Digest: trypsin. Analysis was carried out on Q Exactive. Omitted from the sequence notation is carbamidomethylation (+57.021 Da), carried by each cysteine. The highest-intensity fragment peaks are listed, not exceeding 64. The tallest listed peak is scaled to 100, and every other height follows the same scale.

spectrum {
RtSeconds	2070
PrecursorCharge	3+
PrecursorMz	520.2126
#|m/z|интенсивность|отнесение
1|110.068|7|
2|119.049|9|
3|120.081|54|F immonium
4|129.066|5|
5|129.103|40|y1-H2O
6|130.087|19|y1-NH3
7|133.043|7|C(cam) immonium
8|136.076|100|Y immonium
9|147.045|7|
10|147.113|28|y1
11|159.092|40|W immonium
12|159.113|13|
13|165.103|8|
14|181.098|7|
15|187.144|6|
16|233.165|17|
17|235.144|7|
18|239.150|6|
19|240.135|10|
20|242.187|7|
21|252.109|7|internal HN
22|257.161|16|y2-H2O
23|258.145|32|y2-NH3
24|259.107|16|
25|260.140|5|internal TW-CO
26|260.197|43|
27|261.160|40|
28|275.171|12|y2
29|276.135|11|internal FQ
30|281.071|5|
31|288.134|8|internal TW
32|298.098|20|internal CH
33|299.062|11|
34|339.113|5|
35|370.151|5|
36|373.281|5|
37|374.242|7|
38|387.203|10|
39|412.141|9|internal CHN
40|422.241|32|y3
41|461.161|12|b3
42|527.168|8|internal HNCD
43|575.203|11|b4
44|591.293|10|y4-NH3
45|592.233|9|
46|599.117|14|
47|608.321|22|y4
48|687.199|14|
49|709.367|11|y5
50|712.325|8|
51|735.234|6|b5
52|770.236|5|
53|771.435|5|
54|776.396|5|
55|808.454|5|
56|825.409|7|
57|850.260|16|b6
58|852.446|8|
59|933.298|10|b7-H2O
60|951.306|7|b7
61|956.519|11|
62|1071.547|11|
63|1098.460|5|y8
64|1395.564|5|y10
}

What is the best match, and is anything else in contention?
1) YCHNCDTWFQK (prob. 99%)

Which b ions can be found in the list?
b3, b4, b5, b6 and b7.

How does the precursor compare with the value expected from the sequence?
We calculate m/z 520.2116, so the error is +2.0 ppm.

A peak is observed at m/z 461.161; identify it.
At m/z 461.161: b3, corresponding to the first 3 residues (YCH), charge 1+.